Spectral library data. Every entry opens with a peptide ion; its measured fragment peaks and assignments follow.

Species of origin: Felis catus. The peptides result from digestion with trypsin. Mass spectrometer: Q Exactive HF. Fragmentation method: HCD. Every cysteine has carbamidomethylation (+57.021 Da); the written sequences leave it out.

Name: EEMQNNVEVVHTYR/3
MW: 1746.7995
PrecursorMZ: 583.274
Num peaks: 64
84.045 8 imm(E-H2O)
84.081 3
86.097 43
90.319 1
96.271 2
101.071 3 imm(Q)
102.055 3 a_1
104.053 18 imm(M)
110.071 11 imm(H)
120.081 2
120.720 1
129.065 2
129.102 7
130.085 2
136.075 77 imm(Y)
138.886 2
143.081 2
143.200 2
157.133 6
167.081 3
175.117 2 y_1
195.076 2
199.180 2
200.103 2
201.123 2
208.187 12
213.088 2
216.558 1
226.082 2
228.136 2
229.093 2
229.118 2
231.097 6 a_2
234.146 3
241.081 3 b_2-H2O
249.159 100
259.091 3 b_2
271.175 2
277.154 41
299.172 3
311.131 2
331.162 3
338.180 3 y_2
343.158 2 NVE internal
348.186 16
357.174 1
390.239 3
428.212 2
439.228 7 y_3
459.219 3
477.228 13
525.239 2
576.293 13 y_4
633.320 2
675.351 8 y_5
687.329 7
704.354 26
757.388 2 y_6-NH3
774.426 3 y_6
775.391 30
871.461 2
888.477 18
903.466 8 y_7
1002.529 2 y_8
Conf.: 99%

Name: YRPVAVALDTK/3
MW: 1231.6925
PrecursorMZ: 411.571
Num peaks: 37
86.097 31 imm(L/I)
110.071 4
120.081 7
129.102 36 y_1-H2O
130.086 9 y_1-NH3
136.075 8 imm(Y)
143.118 8 VA-CO internal
147.112 22 y_1
157.133 19 AL-CO internal
169.133 9
171.112 8 VA internal
177.102 5
185.127 11 AL internal
186.518 4
208.156 38
217.081 5 DT internal
230.150 8 y_2-H2O
244.652 25
248.160 88 y_2
300.153 10 ALD internal
303.144 42 b_2-NH3
310.337 5
320.171 29 b_2
345.174 7 y_3-H2O
363.185 25 y_3
476.272 9 y_4
488.294 23 a_4
516.292 35 b_4
547.304 44 y_5
559.333 67 a_5
587.327 100 b_5
599.777 5
646.373 7 y_6
658.397 23 a_6
686.394 18 b_6
765.365 5
1265.633 5
Conf.: 99%

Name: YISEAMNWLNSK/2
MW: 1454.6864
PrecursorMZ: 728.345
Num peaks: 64
101.071 3
110.071 11
119.049 3
120.081 17
129.065 3
129.102 35 y_1-H2O
130.086 10 y_1-NH3
133.043 13
136.075 100 imm(Y)
141.102 2
147.112 16 y_1
155.081 5
157.061 4
159.091 14 imm(W)
171.076 4
171.111 3
173.128 4 IS-CO internal
175.119 13
183.148 4
185.055 9
201.122 4 IS internal
214.118 3
217.081 11 SE internal
229.118 4
230.059 12
234.143 4 y_2
240.133 2
244.092 3
246.088 2 MN internal
249.159 60 a_2
251.102 3
272.175 4 WL-CO internal
276.064 18
277.154 11 b_2
286.143 2
288.117 11 SEA internal
292.163 3
300.168 10 WL internal
301.128 3 NW internal
303.980 9
310.176 28
311.175 4
331.159 3 y_3-NH3
343.160 3
348.187 11 y_3
405.108 9
415.194 8
425.202 14
461.271 9 y_4
502.128 3
519.148 3
538.285 12
601.189 5
647.342 3 y_5
724.360 9
761.399 3 y_6
826.382 8
837.428 4
892.426 4 y_7
939.452 4
963.453 4 y_8
1040.506 3
1111.551 2
1179.541 11 y_10
Conf.: 99%